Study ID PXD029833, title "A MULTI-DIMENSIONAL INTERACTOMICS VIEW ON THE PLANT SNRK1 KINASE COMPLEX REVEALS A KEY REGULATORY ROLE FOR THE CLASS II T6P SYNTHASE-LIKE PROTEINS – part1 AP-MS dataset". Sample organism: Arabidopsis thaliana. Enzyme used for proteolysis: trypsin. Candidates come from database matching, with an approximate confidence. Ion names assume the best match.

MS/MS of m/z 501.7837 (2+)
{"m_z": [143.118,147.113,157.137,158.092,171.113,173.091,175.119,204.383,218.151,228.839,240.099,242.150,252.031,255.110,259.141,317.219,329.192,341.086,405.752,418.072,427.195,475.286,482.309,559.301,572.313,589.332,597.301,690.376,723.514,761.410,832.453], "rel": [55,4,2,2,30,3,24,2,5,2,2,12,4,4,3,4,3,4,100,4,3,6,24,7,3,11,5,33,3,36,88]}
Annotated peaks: a2 at 143.118, y1 at 147.113, b2 at 171.113, internal AT at 173.091, y2 at 218.151, b3 at 242.150, y3 at 317.219, y5 at 475.286, y6 at 589.332, y7 at 690.376, y8 at 761.410, y9 at 832.453
Peptide call: AVAATNGTVAK - 0.99
Mods: none; Molecular formula: C42H75N13O15; Theoretical neutral mass: 1001.5506 Da; Error: +2.3 ppm; Intensity explained: 59%; Backbone bonds with an ion: 8 of 10; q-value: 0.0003; Observed mass: 1001.553 Da; Order not fixed by the main ion series: A1-V2, G7-T8